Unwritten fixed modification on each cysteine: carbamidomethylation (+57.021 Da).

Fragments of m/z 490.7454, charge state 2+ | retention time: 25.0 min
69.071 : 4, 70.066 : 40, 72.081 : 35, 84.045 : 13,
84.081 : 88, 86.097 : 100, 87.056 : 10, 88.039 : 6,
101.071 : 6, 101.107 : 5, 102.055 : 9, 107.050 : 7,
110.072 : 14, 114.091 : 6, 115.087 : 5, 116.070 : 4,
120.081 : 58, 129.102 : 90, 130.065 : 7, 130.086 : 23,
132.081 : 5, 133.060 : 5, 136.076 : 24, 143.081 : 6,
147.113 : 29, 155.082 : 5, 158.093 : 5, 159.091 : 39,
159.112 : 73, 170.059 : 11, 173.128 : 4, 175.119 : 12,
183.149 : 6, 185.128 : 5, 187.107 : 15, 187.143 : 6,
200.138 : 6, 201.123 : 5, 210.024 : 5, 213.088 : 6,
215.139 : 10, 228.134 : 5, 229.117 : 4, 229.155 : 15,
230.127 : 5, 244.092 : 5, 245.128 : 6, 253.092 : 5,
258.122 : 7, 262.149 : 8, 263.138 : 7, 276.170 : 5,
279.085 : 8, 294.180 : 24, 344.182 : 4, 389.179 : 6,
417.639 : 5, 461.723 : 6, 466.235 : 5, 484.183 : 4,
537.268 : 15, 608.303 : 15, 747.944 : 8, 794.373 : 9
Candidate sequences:
  SVWAAGDFK, probability 0.99
Modified residues: none
Formula: C46H65N11O13
Calculated monoisotopic mass: 979.4763 Da
Precursor error: -0.1 ppm
Intensity explained: 54%
Bond coverage: 5 of 8
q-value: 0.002
Protein's organism: Plasmodium falciparum
Order not fixed by the main ion series: S1-V2, A5-D7
Explained peaks: imm V at 72.081, imm K-NH3 at 84.081, imm D at 88.039, imm K at 101.107, imm F at 120.081, y1-H2O+ at 129.102, y1-NH3+ at 130.086, y1+ at 147.113, imm W at 159.091, a2+ at 159.112, b2+ at 187.107, AGD internal at 244.092, y2-H2O+ at 276.170, y2+ at 294.180, y7-NH3++ at 389.179, y5+ at 537.268, y6+ at 608.303, y7+ at 794.373

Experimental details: The sample was obtained from Plasmodium falciparum 3D7. The sample: material: parasite lysate (asexual erythrocytic stages); genotype: GFP-expressing control; treatment: GFP-Trap immunoprecipitation; time: asynchronous culture; medium: RPMI 1640-albumax with human erythrocytes; extract: GFP-Trap eluate, in-gel tryptic digest. Cleaved with trypsin. The spectra come from Q Exactive HF, and fragmentation was by HCD.